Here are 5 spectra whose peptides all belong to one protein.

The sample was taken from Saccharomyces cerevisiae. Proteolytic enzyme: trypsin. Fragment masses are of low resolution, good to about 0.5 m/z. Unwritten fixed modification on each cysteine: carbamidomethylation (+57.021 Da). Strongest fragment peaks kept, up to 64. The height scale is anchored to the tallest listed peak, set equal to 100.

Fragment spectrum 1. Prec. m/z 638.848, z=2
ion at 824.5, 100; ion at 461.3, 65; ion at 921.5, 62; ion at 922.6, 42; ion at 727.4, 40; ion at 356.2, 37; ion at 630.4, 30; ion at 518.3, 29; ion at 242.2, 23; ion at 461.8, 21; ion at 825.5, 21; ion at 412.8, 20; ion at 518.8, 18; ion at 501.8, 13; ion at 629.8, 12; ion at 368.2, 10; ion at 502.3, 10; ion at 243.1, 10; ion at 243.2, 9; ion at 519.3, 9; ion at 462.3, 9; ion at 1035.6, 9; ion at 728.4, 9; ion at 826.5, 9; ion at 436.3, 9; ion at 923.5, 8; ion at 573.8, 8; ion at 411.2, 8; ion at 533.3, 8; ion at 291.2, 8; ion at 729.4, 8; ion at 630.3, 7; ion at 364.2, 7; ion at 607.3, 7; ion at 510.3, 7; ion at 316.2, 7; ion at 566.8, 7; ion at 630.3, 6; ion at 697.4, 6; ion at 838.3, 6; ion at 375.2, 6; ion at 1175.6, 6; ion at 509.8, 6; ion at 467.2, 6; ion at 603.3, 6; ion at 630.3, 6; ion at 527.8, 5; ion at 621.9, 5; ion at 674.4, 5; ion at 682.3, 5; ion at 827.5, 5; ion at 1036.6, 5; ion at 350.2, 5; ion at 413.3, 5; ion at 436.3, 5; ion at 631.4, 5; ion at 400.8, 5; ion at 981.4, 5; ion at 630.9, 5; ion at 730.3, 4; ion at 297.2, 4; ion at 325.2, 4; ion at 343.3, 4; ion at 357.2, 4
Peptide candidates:
1. LQNPPPPPSTTK 99%
Fragment ions:
y8: 824.5
y9(2+): 461.3
y9: 921.5
y9 13C: 922.6
y7: 727.4
b3: 356.2
y10(2+): 518.3
b2: 242.2
y8 13C: 825.5
y8(2+): 412.8
precursor-18(2+): 629.8
y10: 1035.6
y7 13C: 728.4
y4 or b4-17: 436.3
y7(2+): 364.2
y10 13C: 1036.6
b3 13C: 357.2

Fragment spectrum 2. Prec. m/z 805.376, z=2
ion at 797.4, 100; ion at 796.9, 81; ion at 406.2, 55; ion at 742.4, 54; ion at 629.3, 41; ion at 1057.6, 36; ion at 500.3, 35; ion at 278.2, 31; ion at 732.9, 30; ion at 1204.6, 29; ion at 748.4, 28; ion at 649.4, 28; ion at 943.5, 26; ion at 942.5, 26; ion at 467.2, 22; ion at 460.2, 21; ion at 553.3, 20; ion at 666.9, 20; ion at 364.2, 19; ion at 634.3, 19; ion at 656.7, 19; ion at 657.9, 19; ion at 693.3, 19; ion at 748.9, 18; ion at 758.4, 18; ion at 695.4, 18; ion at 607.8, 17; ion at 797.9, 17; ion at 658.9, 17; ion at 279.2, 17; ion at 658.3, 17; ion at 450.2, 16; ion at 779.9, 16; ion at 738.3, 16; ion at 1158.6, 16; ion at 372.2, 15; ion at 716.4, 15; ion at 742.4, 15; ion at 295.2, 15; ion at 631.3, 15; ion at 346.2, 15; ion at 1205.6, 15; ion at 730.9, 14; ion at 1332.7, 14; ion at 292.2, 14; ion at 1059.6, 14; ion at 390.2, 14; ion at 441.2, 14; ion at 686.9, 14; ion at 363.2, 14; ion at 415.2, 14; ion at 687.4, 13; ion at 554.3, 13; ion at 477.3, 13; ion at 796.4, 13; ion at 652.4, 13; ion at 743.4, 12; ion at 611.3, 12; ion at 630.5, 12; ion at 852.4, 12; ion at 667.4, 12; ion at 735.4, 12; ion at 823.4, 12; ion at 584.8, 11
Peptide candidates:
1. NYQFDSIIEHSEK 99%
Fragment ions:
b3: 406.2
y6: 742.4
y5: 629.3
y9: 1057.6
y4: 500.3
b2: 278.2
y10: 1204.6
y12(2+): 748.4
y8: 942.5
b4: 553.3
y11(2+): 666.9
b6-17: 738.3
y3-17: 346.2
y10 13C: 1205.6
y11: 1332.7
y3: 363.2
precursor-18(2+): 796.4
y6 13C: 743.4
y5-18: 611.3
y5 13C: 630.5

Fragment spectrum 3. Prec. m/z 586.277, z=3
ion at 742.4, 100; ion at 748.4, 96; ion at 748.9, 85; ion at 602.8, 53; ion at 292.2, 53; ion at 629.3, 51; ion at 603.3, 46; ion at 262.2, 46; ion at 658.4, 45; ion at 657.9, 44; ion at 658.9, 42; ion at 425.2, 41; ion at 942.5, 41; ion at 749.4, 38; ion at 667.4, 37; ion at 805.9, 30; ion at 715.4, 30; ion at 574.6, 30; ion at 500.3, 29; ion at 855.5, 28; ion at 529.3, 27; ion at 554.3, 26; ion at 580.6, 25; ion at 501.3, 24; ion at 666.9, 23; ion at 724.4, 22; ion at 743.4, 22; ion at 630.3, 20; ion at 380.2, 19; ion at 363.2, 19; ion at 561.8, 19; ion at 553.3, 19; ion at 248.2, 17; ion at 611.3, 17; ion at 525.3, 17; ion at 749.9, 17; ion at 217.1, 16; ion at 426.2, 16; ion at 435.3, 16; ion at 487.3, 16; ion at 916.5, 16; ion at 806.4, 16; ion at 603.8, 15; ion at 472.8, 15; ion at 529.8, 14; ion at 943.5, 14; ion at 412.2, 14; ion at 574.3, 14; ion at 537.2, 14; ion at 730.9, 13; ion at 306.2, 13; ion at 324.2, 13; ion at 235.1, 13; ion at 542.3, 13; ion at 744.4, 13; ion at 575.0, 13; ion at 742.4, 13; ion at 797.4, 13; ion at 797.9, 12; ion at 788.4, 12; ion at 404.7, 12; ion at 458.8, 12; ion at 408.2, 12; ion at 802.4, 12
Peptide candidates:
1. FNYQFDSIIEHSEK 99%
Fragment ions:
y6: 742.4
y12(2+): 748.4
y10(2+): 602.8
y5: 629.3
b2: 262.2
b3: 425.2
y8: 942.5
y4: 500.3
y7: 855.5
y9(2+): 529.3
precursor-18(3+): 580.6
y11(2+): 666.9
y6-18: 724.4
y6 13C: 743.4
y5 13C: 630.3
y3: 363.2
b4: 553.3
y5-18: 611.3
a4: 525.3
b3 13C: 426.2
y8 13C: 943.5
b3-17 or b6(2+): 408.2

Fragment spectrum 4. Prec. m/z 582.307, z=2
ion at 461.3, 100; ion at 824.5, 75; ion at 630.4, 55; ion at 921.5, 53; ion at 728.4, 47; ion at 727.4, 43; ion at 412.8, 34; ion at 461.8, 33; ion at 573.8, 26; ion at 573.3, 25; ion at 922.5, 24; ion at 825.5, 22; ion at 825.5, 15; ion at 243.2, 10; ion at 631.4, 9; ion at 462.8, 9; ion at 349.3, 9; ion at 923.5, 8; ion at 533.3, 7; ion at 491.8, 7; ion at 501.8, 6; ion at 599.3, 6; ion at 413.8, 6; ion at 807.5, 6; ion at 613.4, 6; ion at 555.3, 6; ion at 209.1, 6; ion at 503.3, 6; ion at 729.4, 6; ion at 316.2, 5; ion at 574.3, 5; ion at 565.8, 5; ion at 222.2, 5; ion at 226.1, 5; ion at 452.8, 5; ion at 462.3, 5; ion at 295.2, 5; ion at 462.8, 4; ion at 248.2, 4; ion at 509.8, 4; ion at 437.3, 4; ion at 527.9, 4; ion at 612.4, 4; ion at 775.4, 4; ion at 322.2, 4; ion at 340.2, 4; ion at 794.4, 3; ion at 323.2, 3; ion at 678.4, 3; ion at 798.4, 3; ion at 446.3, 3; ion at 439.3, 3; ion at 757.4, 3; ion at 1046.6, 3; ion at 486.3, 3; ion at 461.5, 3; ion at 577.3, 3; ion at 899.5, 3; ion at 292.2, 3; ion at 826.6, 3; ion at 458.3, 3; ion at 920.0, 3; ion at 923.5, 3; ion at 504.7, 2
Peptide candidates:
1. QNPPPPPSTTK 99%
Fragment ions:
y9(2+): 461.3
y8: 824.5
y6: 630.4
y9: 921.5
b7: 728.4
y7: 727.4
y8(2+): 412.8
precursor-18(2+): 573.3
y9 13C: 922.5
y8 13C: 825.5
b2: 243.2
b6: 631.4
y3: 349.3
y5: 533.3
y8-17: 807.5
b7 13C: 729.4
b2-17: 226.1
y2: 248.2
b4: 437.3
y6-18: 612.4
b3-18: 322.2
b3: 340.2
b8-17: 798.4
b9-17: 899.5

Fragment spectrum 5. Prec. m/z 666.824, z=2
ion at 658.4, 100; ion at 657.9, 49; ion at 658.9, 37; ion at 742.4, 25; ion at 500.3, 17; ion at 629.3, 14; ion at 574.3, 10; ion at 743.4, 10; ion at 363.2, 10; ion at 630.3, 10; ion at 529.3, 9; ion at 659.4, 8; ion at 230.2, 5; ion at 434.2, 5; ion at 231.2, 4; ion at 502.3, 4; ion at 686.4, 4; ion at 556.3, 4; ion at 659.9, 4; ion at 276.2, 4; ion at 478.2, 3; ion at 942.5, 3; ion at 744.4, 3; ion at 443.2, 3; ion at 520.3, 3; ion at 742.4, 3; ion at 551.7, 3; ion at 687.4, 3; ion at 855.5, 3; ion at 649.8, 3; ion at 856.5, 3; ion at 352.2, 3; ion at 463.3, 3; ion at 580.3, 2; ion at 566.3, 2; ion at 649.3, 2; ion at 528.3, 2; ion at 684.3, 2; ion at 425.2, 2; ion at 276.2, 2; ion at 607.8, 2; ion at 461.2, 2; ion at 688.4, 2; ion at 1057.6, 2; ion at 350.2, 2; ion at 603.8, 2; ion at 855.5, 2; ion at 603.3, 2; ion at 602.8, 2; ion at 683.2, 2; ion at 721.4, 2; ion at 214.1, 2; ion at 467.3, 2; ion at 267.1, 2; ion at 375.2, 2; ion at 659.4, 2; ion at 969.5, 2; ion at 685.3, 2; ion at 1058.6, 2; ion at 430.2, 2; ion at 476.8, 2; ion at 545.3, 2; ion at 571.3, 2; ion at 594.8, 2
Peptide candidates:
1. QFDSIIEHSEK 99%
Fragment ions:
precursor-18(2+): 657.9
y6: 742.4
y4: 500.3
y5: 629.3
b5-17: 574.3
y6 13C: 743.4
y3 or a3: 363.2
y9(2+) or b9(2+): 529.3
b6-18: 686.4
b4: 478.2
y7: 855.5
b4-17: 461.2
y10(2+): 602.8

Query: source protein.
Sphingolipid long chain base-responsive protein PIL1 (PIL1, P53252).

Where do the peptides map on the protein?
LQNPPPPPSTTK (18-29), QNPPPPPSTTK (19-29), FNYQFDSIIEHSEK (199-212), NYQFDSIIEHSEK (200-212), QFDSIIEHSEK (202-212).

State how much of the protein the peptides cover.
8% (26 of 339 residues).